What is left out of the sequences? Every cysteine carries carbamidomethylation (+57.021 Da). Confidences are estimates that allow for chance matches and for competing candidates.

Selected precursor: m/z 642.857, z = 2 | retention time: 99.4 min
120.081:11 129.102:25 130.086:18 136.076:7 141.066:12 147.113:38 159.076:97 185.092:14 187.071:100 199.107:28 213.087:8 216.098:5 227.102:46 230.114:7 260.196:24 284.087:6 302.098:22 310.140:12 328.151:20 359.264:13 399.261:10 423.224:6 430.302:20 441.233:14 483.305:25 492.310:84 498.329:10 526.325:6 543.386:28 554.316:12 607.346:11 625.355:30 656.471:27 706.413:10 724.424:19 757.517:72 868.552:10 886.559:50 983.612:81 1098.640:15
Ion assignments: 147.113: y1, 260.196: y2, 359.264: y3, 430.302: y4, 543.386: y5, 656.471: y6, 757.517: y7, 886.559: y8, 983.612: y9, 492.310: y9 2+, 1098.640: y10, 187.071: b2, 302.098: b3, 129.102: y1-H2O, 130.086: y1-NH3, 868.552: y8-H2O, 483.305: y9-H2O 2+, 284.087: b3-H2O, 159.076: a2, 185.092: int(DP-CO), 199.107: int(PE-CO), 213.087: int(DP), 227.102: int(PE), 310.140: int(PET-H2O), 328.151: int(PET), 399.261: int(TLLA), 441.233: int(PETL), 554.316: int(PETLL), 625.355: int(PETLLA)
Call: DADPETLLAVIK (near certain)
Calculated monoisotopic mass: 1283.6973 Da
Matched intensity: 90%
Bond coverage: 10 of 11
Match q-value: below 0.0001
Protein: Uncharacterized protein LOC113501534 (LOC113501534, A0A7E5WCY4)
Location: 45-56
Organism: Trichoplusia ni
Neutral mass: 1283.699 Da

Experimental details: Origin (species): Trichoplusia ni. Recorded for this sample: strain: High Five cells; material: purified recombinant human UBR4/KCMF1/CALM1 complex with copurified insect proteins; extract: HisTrap affinity and size-exclusion purification. Proteolytic enzyme: trypsin. Instrument: Orbitrap Exploris 480 (fragmentation by HCD).